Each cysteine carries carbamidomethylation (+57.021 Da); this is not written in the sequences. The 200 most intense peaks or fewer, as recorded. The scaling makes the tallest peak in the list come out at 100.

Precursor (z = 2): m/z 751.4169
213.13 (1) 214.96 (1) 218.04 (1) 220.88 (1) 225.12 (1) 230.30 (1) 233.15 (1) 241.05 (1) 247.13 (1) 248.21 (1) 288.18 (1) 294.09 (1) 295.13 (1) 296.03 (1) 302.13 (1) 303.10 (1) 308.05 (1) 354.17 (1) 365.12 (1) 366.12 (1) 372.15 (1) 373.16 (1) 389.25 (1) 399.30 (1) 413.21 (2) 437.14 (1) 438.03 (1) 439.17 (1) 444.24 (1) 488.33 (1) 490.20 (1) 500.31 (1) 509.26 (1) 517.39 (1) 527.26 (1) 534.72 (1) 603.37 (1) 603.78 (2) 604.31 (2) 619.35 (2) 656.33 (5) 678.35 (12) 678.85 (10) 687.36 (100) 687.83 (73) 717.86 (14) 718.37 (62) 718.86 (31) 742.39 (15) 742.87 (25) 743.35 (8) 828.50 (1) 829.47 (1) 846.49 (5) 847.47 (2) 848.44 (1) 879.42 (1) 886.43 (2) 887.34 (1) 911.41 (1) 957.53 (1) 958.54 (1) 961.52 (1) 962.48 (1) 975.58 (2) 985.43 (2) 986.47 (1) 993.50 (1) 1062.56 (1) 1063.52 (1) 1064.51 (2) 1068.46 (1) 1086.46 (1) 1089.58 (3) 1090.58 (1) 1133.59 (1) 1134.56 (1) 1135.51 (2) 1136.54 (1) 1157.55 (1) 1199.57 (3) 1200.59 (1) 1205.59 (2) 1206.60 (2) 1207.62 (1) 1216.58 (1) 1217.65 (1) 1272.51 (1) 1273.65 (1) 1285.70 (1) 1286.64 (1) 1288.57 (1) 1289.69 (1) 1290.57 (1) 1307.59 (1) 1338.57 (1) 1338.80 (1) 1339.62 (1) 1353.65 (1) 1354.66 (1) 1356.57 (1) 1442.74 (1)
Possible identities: {"AQGRNEVMVTLRK": "99%"}
Mods: none
Molecular formula: C62H112N22O19S
Mass error: -0.2 ppm
Bond coverage: 5 of 12
Source protein: DNA-directed RNA polymerase subunit alpha (rpoA, A0A1E7YTV7)
Protein positions: 91-103
Organism: Acidithiobacillus caldus
Order taken from the database: A1-R4, N5-E6, V7-V9, T10-L11
Annotated peaks: 656.33: b6+ | 678.35: b12++ | 742.39: precursor-H2O++ | 846.49: y7+ | 847.47: y7+ iso1 | 985.43: b9+ | 986.47: b9+ iso1 | 1089.58: y9+ | 1090.58: y9+ iso1 | 1199.57: b11+ | 1200.59: b11+ iso1

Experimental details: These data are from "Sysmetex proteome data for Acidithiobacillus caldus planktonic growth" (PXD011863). Sample from Acidithiobacillus caldus. Sample details: material: planktonic cells. Enzyme: trypsin. The peptides were measured on LTQ Orbitrap Elite. Low-resolution MS/MS; allow 0.5 m/z on fragment masses.